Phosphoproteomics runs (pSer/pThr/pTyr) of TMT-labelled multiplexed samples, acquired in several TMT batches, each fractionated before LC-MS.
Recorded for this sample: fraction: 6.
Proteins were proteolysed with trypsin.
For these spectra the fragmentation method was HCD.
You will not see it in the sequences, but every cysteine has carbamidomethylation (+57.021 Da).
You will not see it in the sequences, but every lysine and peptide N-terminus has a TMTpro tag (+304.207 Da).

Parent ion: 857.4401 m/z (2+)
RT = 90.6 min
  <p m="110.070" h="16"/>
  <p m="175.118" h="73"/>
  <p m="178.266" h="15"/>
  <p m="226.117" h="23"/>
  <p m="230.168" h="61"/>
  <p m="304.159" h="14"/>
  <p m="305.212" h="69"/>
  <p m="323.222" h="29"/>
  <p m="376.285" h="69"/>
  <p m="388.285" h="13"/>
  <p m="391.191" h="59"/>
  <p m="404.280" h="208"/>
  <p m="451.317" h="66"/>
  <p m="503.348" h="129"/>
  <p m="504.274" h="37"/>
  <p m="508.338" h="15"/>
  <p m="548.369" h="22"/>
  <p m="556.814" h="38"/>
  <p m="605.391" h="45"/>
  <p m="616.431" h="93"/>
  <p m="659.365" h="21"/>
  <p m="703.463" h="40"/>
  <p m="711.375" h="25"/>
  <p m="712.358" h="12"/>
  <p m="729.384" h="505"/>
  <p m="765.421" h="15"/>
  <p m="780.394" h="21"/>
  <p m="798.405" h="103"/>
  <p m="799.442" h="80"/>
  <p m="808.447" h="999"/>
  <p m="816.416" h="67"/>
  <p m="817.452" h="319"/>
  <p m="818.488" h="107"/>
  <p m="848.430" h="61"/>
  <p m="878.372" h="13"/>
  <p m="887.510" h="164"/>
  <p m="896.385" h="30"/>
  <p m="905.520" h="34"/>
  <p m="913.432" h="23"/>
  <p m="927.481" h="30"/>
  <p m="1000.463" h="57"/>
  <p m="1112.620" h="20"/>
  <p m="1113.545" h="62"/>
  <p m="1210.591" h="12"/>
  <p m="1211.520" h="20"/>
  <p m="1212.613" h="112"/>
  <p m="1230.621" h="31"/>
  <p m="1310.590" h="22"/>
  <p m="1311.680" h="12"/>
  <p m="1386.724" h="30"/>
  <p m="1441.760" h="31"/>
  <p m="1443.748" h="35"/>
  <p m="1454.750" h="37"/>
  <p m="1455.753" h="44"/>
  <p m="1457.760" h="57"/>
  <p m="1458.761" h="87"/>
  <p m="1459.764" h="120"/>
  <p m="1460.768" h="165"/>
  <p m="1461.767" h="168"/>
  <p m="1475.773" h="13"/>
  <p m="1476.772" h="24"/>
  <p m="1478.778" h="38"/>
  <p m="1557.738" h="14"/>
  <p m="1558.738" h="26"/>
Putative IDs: {"VVLSDS[+79.9663]PQLSER": "high"}
Modifications: phosphorylation on S6
Backbone bonds with an ion: 10 of 11
Measured neutral mass: 1712.866 Da
Ions assigned: 175.118 -> y1, 304.159 -> y2, 391.191 -> y3, 504.274 -> y4, 729.384 -> y6, 896.385 -> y7, 1211.520 -> y10, 1310.590 -> y11, 404.280 -> b1, 503.348 -> b2, 616.431 -> b3, 703.463 -> b4, 818.488 -> b5, 1210.591 -> b8, 711.375 -> y6-H2O, 712.358 -> y6-NH3, 798.405 -> y7-H3PO4, 878.372 -> y7-H2O, 913.432 -> y8-H3PO4, 1000.463 -> y9-H3PO4, 1113.545 -> y10-H3PO4, 1212.613 -> y11-H3PO4, 887.510 -> b6-H3PO4, 1112.620 -> b8-H3PO4, 376.285 -> a1, 808.447 -> parent-H3PO4 2+, 848.430 -> parent-H2O 2+, 226.117 -> internal PQ, 305.212 -> whole tag